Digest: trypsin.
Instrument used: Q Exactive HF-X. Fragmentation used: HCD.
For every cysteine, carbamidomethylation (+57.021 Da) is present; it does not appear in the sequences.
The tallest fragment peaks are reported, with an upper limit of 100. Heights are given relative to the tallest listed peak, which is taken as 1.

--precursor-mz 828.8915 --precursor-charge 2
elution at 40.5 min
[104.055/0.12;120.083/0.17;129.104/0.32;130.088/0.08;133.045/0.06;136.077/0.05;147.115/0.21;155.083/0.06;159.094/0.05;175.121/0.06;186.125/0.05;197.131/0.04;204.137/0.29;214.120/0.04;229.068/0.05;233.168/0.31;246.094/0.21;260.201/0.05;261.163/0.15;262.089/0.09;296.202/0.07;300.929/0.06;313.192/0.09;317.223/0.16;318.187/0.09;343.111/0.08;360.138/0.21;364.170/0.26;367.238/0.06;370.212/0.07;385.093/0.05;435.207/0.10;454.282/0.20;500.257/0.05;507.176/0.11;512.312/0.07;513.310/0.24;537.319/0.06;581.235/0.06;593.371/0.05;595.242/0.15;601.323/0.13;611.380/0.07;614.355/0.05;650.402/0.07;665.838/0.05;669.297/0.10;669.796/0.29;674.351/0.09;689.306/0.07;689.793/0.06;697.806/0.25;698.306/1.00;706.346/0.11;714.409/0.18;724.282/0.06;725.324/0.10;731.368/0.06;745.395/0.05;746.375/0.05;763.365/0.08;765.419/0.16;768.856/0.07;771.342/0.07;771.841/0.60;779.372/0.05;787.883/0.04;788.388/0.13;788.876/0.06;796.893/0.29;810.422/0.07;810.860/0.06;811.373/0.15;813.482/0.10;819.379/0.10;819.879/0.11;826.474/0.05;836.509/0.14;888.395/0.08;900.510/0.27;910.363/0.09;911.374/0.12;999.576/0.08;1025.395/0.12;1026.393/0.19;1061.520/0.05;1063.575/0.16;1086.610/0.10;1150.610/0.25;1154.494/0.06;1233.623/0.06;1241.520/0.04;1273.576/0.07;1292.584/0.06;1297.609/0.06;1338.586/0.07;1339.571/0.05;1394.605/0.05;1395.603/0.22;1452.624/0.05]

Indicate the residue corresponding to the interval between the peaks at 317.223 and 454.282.
The two peaks differ by 137.059; this matches histidine (H), residue mass 137.059.

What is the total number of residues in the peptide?
14 residues.

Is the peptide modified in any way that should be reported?
Yes. Modification entry: oxidation on M4 and oxidation on M10.

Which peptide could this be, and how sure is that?
MNNM[+15.9949]SYSVLM[+15.9949]HGLK, probability 0.99

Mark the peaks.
{"147.115": "y1 +K", "260.201": "y2 +L", "317.223": "y3 +G", "454.282": "y4 +H", "601.323": "y5 +M[+15.9949]", "714.409": "y6 +L", "813.482": "y7 +V", "900.510": "y8 +S", "1063.575": "y9 +Y", "1150.610": "y10 +S", "706.346": "y12(2+) +NM[+15.9949]", "763.365": "y13(2+) +N", "246.094": "b2 +MN", "360.138": "b3 +N", "507.176": "b4 +M[+15.9949]", "129.104": "y1-H2O", "130.088": "y1-NH3", "537.319": "y5-CH4SO", "836.509": "y8-CH4SO", "999.576": "y9-CH4SO", "1086.610": "y10-CH4SO", "674.351": "y12-CH4SO(2+)", "731.368": "y13-CH4SO(2+)", "229.068": "b2-NH3", "343.111": "b3-NH3", "796.893": "prec-CH4SO(2+)", "819.879": "prec-H2O(2+)", "104.055": "imm(M)", "136.077": "imm(Y)"}
Probable co-eluting peptide: IFGPSKDWECACGK, charge 2, m/z 827.88; its peaks: y2 204.137, b2 261.163, b3 318.187, y3 364.170, y4 435.207, y5 595.242, y6 724.282, b7 745.395, y7 910.363, y8 1025.395, y12 1394.605